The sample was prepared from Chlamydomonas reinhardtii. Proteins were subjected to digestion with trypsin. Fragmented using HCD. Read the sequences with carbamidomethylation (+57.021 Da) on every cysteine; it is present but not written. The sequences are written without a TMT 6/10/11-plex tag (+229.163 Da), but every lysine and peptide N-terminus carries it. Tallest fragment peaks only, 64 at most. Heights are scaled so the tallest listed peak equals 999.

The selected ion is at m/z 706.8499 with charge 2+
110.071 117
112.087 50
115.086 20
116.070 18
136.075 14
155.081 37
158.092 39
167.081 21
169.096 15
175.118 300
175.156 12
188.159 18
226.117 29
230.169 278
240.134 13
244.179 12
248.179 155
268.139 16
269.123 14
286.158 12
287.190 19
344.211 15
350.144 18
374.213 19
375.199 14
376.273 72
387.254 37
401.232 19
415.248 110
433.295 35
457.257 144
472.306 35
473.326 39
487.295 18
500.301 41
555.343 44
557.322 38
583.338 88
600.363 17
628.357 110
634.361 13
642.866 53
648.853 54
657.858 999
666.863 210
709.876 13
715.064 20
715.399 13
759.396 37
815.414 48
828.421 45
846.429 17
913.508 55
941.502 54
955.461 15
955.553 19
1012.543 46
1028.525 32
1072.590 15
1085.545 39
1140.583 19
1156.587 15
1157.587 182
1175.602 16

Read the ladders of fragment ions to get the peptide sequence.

The precursor is at m/z 706.8499, its charge is 2+, and its neutral mass is 1411.685 Da.

Reading the y ions from the C-terminus, with water plus a proton (19.018) as the start:
y1 175.118: +156.100 = R
y3 374.213: +199.095 = maybe A + Q; order not shown
y4 487.295: +113.082 = L/I
Remainder from the last y ion to MH+: 925.40 = a gap, not read here

b series (read from the N-terminus; start 1.007, a proton):
b1 287.190: +286.183 = G with the terminal +229.16
b2 344.211: +57.021 = G
b3 401.232: +57.021 = G
b4 500.301: +99.069 = V
b5 557.322: +57.021 = G
b6 628.357: +71.035 = A
b7 759.396: +131.039 = M

Between the cleavages of b 759.396 and y 487.295, by the precursor mass: 167.01 = S(+79.97)

That gives GGGVGAMS(+79.97)L[199.095 Da]R; these steps do not settle the rest. L is written for L/I.

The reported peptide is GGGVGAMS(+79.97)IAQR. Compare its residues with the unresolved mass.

AQ accounts for the 199.095 gap (calc. 199.096).
The whole peptide comes to 1411.685 Da, against 1411.685 measured.

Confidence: firm
Matched peaks:
y1: 175.118
y3: 374.213
y4: 487.295
b1: 287.190
b2: 344.211
b3: 401.232
b4: 500.301
b5: 557.322
b6: 628.357
b7: 759.396
y1-NH3: 158.092
y8-H3PO4: 815.414
y11-H3PO4: 1028.525
b8-H3PO4: 828.421
b9-H3PO4: 941.502
b10-H3PO4: 1012.543
a4: 472.306
a6: 600.363
precursor-H3PO4^2: 657.858
imm(R-NH3): 112.087
intact tag: 230.169